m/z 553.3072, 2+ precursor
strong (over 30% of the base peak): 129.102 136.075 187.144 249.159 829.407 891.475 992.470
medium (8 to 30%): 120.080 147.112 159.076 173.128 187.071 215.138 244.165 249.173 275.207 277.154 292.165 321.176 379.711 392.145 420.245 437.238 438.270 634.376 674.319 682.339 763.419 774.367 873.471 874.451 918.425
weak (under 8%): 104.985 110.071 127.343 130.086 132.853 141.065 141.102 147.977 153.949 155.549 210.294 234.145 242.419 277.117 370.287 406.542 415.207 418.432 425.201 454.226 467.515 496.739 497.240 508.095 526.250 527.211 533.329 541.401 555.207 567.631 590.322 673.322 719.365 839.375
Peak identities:
ion	m/z
a2	187.14
y8	891.48
y1-H2O	129.10
y8-H2O^2+	437.24
y8-NH3	874.45
b2	215.14
y4	420.25
y6	634.38
y3	321.18
y1	147.11
y7	763.42
y8-H2O	873.47
y5	533.33
y2	234.15
b4-H2O	454.23
y1-NH3	130.09
Suggested sequence: TIQETIVSSK
Confidence: 99%
PTMs: none; Molecular formula: C47H84N12O18; Calculated monoisotopic mass: 1104.6027 Da; Error: -2.5 ppm; Protein: Two component transcriptional regulator, LuxR family (Fjoh_0036, A5FNZ8); Location: 137-146; Taxon: Flavobacterium johnsoniae; Neutral mass: 1104.600 Da
Likely interfering peptide: LYFEDYKK/2 at m/z 553.28, with y2 275.21, b2 277.15, y3 438.27, y5 682.34, y6 829.41, y7 992.47

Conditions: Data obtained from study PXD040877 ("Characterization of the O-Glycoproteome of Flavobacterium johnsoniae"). The analysed material came from Flavobacterium johnsoniae UW101. Sample conditions: strain: UW101; extract: SDS-PAGE gel bands, trypsin digest. enzyme=trypsin. The mass spectrometer was Orbitrap Fusion Lumos.